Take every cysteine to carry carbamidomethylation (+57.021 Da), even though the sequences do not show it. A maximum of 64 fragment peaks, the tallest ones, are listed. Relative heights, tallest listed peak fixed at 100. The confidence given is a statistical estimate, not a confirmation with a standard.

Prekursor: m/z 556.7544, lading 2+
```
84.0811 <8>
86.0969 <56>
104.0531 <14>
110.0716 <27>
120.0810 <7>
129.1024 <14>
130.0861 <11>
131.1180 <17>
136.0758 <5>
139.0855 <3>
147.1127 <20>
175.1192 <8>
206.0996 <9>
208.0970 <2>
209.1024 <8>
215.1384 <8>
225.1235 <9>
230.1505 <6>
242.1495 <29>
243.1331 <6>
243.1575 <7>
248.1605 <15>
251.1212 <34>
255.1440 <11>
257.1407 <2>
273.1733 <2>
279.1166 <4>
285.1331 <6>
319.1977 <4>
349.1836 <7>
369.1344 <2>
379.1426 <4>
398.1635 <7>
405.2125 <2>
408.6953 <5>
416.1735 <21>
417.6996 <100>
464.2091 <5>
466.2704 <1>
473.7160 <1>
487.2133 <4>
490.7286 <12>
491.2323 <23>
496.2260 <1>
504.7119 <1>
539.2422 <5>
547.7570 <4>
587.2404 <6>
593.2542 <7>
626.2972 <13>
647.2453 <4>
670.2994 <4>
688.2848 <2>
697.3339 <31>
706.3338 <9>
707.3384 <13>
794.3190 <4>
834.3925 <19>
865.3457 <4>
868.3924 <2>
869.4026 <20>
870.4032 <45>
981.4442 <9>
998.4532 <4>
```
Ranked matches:
1) MFHACFATK (prob. 0.99)
Monoisotopic mass: 1111.4943 Da
Precursor mass error: -0.1 ppm
Intensity explained: 57%
Bond coverage: 8 of 8
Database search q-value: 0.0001
From protein: Probable enoyl-CoA hydratase, mitochondrial (PSYICH_LOCUS2354, A0A9P0G7N4)
Fragment assignments:
- 84.0811: imm. K-NH3
- 104.0531: imm. M
- 110.0716: imm. H
- 120.0810: imm. F
- 129.1024: y1-H2O
- 130.0861: y1-NH3
- 147.1127: y1
- 209.1024: int(HA)
- 225.1235: y4-NH3^2
- 230.1505: y2-H2O
- 248.1605: y2
- 251.1212: a2
- 257.1407: int(FH-CO)
- 279.1166: b2
- 285.1331: int(FH)
- 319.1977: y3
- 369.1344: int(HAC)
- 379.1426: int(ACF)
- 398.1635: b3-H2O
- 408.6953: y7-H2O^2
- 416.1735: b3
- 417.6996: y7^2
- 466.2704: y4
- 487.2133: b4
- 491.2323: y8^2
- 626.2972: y5
- 647.2453: b5
- 697.3339: y6
- 794.3190: b6
- 834.3925: y7
- 865.3457: b7
Probably co-isolated: IQYLEDSSR, charge 2, m/z 555.77; its peaks: y1 175.1192, b2 242.1495, y3 349.1836, b3 405.2125, y4 464.2091, y5 593.2542, y6 706.3338, y7 869.4026

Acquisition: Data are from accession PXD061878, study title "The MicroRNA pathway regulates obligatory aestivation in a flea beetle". The sample material stems from Psylliodes chrysocephalus. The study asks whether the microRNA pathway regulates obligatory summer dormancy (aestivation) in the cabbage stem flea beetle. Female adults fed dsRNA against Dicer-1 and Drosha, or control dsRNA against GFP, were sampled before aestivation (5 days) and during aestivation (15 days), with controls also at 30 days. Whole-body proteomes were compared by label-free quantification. For digestion, trypsin was used. Acquired on Q Exactive with HCD.